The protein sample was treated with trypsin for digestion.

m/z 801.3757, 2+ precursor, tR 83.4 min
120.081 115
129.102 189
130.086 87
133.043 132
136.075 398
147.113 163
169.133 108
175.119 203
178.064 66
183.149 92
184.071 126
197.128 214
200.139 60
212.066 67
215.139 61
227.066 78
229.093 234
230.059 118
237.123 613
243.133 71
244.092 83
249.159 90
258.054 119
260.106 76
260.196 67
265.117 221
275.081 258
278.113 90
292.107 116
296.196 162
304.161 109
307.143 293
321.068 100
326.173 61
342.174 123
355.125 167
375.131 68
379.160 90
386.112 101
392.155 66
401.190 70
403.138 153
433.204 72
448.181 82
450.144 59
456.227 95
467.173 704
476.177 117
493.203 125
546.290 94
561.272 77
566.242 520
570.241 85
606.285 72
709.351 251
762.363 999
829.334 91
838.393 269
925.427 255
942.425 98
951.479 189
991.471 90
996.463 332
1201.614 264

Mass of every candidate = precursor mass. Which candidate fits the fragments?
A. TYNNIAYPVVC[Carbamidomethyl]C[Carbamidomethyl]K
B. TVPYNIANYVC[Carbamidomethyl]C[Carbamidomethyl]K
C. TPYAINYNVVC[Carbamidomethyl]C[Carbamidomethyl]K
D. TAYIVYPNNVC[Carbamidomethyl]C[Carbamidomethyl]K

The answer is A.

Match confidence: very strong
What each peak is: y1 +K (147.113), y2 +C[Carbamidomethyl] (307.143), y3 +C[Carbamidomethyl] (467.173), y4 +V (566.242), y6 +PV (762.363), y7 +Y (925.427), y8 +A (996.463), b2 +TY (265.117), b3 +N (379.160), b4 +N (493.203), b5 +I (606.285), y1-H2O (129.102), y1-NH3 (130.086), y3-NH3 (450.144), b4-NH3 (476.177), a2 (237.123), int(PV-CO) (169.133), int(PV) (197.128), int(NN) (229.093), int(VC[Carbamidomethyl]) (260.106), int(YN) (278.113), int(PVV) (296.196), int(C[Carbamidomethyl]C[Carbamidomethyl]) (321.068), int(NNI) (342.174), int(YNN) (392.155), int(PVVC[Carbamidomethyl]) (456.227), imm. C(cam) (133.043), imm. Y (136.075)